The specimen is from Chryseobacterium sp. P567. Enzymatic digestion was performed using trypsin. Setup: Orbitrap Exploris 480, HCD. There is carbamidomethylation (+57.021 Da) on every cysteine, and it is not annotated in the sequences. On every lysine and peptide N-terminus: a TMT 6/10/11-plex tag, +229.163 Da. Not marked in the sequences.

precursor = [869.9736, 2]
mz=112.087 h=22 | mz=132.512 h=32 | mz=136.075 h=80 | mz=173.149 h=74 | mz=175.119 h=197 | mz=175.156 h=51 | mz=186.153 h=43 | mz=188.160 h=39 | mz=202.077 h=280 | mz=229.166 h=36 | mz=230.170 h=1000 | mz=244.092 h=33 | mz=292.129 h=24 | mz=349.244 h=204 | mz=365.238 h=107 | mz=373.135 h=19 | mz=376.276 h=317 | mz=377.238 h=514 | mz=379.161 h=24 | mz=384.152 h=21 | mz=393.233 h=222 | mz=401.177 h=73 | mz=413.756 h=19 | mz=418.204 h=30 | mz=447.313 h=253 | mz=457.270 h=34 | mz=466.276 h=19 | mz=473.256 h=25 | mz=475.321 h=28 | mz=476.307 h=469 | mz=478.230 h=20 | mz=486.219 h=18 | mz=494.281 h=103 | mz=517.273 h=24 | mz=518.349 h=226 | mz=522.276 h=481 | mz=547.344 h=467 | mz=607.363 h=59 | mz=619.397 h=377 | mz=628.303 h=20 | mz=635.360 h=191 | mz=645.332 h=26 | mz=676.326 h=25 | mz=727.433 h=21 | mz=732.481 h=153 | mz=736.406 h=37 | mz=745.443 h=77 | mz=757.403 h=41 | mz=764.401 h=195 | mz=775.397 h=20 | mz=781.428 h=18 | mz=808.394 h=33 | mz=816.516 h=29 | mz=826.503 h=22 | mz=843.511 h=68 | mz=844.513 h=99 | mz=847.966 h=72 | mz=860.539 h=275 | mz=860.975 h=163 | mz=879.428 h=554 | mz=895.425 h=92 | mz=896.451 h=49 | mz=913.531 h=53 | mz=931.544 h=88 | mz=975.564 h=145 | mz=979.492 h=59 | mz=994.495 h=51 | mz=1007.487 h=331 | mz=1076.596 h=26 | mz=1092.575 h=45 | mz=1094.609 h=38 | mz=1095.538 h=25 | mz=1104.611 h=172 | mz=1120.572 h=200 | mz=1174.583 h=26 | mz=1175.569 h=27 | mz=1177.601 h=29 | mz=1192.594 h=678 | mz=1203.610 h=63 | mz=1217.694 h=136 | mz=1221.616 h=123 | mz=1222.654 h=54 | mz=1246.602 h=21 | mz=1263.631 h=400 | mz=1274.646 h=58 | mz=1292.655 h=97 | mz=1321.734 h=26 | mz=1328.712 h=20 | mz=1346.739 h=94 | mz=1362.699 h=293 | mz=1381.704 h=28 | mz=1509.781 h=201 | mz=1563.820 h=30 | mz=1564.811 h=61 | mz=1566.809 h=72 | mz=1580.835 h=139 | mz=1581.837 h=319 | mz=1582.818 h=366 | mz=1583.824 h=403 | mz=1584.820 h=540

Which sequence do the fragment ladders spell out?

From precursor m/z 869.9736 and charge 2+, the neutral mass comes to 1737.933 Da.

Stepping through the y ions from the C-terminus, beginning from water plus a proton (19.018):
y1 175.119: +156.101 = R
y3 418.204: +243.085 = tentatively D + Q, or E + N, or G + W, order unknown
y4 517.273: +99.069 = V
y5 645.332: +128.059 = Q
y6 808.394: +163.062 = Y
y7 895.425: +87.031 = S
y8 994.495: +99.070 = V
y9 1095.538: +101.043 = T
y10 1192.594: +97.056 = P
y11 1263.631: +71.037 = A
y12 1362.699: +99.068 = V
What remains between the final y ion and the whole peptide (MH+)? 376.24 = F with the terminal +229.16

The b ions, taken from the N-terminus, build up from a proton (1.007):
b1 377.238: +376.231 = F with the terminal +229.16
b2 476.307: +99.069 = V
b3 547.344: +71.037 = A
b5 745.443: +198.099 = tentatively P + T, order unknown
b6 844.513: +99.070 = V
b7 931.544: +87.031 = S
b8 1094.609: +163.065 = Y
b10 1321.734: +227.125 = tentatively A + R, or L/I + N, or Q + V, order unknown
b12 1564.811: +243.077 = tentatively D + Q, or E + N, order unknown
Beyond the last b ion, up to the whole peptide (MH+, less water): 156.12 = R

The steps fix FVAPTVSYQV[243.077]R, where a mass stands for residues that they leave open.

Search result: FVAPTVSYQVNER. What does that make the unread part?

243.077 Da is NE, whose residues add up to 243.086.
The peptide's calculated mass is 1737.925 Da.

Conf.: near certain
Identified fragments: {"tag ion": 230.17, "y10": 1192.59, "b1": 377.24, "b2": 476.31, "b3": 547.34, "y11": 1263.63, "y12": 1362.70, "a1": 349.24, "y1": 175.12, "b6": 844.51, "y7": 895.43, "b7": 931.54, "imm. Y": 136.08, "b5": 745.44, "y3-NH3": 401.18, "b12": 1564.81, "b7-H2O": 913.53, "y8": 994.50, "b8": 1094.61, "y6": 808.39, "y3": 418.20, "a6": 816.52, "y10-NH3": 1175.57, "b10": 1321.73, "b8-H2O": 1076.60, "y10-H2O": 1174.58, "y5": 645.33, "y9": 1095.54, "int PTVSYQ": 676.33, "y4": 517.27, "int SYQ": 379.16, "imm. R-NH3": 112.09, "b6-H2O": 826.50, "b5-H2O": 727.43, "y11-NH3": 1246.60, "int VSYQ": 478.23, "y5-NH3": 628.30}